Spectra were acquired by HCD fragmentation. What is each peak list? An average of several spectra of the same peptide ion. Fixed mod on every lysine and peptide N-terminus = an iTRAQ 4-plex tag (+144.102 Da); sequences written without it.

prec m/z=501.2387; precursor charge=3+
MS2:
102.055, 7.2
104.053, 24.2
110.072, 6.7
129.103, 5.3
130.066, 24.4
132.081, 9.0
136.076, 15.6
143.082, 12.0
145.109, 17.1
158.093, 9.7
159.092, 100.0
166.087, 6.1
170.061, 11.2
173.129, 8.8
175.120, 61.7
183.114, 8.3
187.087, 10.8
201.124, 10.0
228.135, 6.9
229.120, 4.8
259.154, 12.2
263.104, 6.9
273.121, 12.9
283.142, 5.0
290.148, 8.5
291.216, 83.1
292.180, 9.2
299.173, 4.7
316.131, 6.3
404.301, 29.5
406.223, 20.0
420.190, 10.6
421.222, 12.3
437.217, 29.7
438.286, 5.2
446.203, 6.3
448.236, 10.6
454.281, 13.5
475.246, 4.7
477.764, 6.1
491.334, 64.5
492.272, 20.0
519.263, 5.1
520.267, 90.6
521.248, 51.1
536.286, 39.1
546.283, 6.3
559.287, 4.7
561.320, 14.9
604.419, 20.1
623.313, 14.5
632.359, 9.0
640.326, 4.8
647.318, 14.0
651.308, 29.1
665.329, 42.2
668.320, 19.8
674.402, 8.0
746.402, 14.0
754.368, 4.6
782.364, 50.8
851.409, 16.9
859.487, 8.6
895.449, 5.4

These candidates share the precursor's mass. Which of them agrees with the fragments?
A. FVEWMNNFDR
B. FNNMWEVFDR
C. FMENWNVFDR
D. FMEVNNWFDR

Which one? B, FNNMWEVFDR. The matched b and y ions number 4 for A, 10 for B, 5 for C and 7 for D.

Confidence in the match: 99%
Peak annotations: 102.055 = immonium E; 104.053 = immonium M; 145.109 = whole tag; 158.093 = y1-NH3; 159.092 = immonium W; 175.120 = y1; 201.124 = int. EV-CO; 229.120 = int. EV; 263.104 = int. FD; 273.121 = y2-NH3; 290.148 = y2; 292.180 = b1; 316.131 = int. WE; 406.223 = b2; 420.190 = y3-NH3; 437.217 = y3; 492.272 = a3; 519.263 = y4-NH3; 520.267 = b3; 536.286 = y4; 623.313 = a4; 647.318 = y5-H2O; 651.308 = b4; 665.329 = y5; 851.409 = y6